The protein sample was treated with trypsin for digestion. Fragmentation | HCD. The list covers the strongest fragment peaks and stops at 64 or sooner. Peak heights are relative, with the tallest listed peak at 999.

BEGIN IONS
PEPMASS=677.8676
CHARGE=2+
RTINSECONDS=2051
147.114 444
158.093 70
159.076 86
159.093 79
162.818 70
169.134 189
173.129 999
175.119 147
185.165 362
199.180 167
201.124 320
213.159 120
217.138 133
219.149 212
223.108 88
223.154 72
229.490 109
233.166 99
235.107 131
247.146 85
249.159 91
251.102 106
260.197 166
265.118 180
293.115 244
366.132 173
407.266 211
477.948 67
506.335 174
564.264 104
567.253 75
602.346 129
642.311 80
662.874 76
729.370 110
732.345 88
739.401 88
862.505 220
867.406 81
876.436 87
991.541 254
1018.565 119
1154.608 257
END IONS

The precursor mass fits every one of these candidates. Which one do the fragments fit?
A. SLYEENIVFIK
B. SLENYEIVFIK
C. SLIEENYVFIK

SLYEENIVFIK, listed as A.

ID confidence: 99%
Annotation: y1 147.114, a2 173.129, internal IV-CO 185.165, b2 201.124, internal IV 213.159, internal VF-CO 219.149, internal VF 247.146, y2 260.197, internal YE-CO 265.118, internal YE 293.115, y3 407.266, y4 506.335, y7 862.505, y8 991.541, y9 1154.608